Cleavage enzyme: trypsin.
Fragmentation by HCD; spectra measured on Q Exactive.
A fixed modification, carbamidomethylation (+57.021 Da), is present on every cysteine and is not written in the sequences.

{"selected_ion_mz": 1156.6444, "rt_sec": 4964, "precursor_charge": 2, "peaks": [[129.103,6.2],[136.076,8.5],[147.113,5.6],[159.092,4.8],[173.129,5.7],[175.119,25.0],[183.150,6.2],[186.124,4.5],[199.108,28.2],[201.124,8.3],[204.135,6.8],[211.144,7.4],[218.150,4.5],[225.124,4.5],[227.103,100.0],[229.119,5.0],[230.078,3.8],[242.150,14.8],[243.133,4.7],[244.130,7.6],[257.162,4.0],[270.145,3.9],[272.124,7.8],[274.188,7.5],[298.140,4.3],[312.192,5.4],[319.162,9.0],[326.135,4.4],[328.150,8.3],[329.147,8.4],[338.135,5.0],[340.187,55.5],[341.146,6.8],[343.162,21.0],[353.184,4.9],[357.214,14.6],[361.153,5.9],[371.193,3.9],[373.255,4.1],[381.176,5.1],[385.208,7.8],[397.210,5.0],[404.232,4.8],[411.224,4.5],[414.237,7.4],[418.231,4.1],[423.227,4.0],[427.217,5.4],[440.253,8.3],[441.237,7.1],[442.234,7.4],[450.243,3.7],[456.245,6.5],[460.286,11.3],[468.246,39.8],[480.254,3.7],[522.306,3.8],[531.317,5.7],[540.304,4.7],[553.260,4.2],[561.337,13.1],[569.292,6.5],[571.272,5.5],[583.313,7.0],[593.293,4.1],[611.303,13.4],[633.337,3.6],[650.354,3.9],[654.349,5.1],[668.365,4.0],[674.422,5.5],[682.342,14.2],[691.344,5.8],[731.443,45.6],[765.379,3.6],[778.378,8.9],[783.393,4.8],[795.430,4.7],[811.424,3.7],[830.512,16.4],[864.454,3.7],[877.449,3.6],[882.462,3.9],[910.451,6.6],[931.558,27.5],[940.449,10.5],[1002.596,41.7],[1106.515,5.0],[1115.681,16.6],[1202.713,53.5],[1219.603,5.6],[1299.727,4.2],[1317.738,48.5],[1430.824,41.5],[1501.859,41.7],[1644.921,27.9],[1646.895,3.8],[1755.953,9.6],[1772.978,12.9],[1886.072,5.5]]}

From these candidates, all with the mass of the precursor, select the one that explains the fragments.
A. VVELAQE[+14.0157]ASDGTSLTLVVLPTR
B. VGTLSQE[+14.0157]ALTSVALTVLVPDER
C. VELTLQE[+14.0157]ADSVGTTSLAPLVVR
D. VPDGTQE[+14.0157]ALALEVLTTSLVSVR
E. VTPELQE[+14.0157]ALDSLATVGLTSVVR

Option: E; peptide: VTPELQE[+14.0157]ALDSLATVGLTSVVR. How many b and y ions match? 1 for A, 1 for B, 4 for C, 3 for D and 24 for E.

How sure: probable, 90%
What each peak is:
a2	173.129
y1	175.119
int TP	199.108
b2	201.124
int EL-H2O	225.124
int PE	227.103
int LD	229.119
int LQ	242.150
int EL	243.133
int QE[+14.0157]-CO	244.130
y2-NH3	257.162
int QE[+14.0157]	272.124
y2	274.188
int TPE	328.150
int PEL	340.187
int QE[+14.0157]A	343.162
int ELQ-H2O	353.184
int ELQ	371.193
y3	373.255
int LQE[+14.0157]	385.208
b4	427.217
int TPEL	441.237
int LQE[+14.0157]A	456.245
y4	460.286
int PELQ	468.246
b5	540.304
y5	561.337
int PELQE[+14.0157]	611.303
b6-H2O	650.354
b6	668.365
y6	674.422
int PELQE[+14.0157]A	682.342
y7	731.443
b7	811.424
y8	830.512
b8-H2O	864.454
b8	882.462
y9	931.558
y10	1002.596
y11	1115.681
y12	1202.713
y13-H2O	1299.727
y13	1317.738
y14	1430.824
y15	1501.859
y16	1644.921
y17-NH3	1755.953
y17	1772.978
y18	1886.072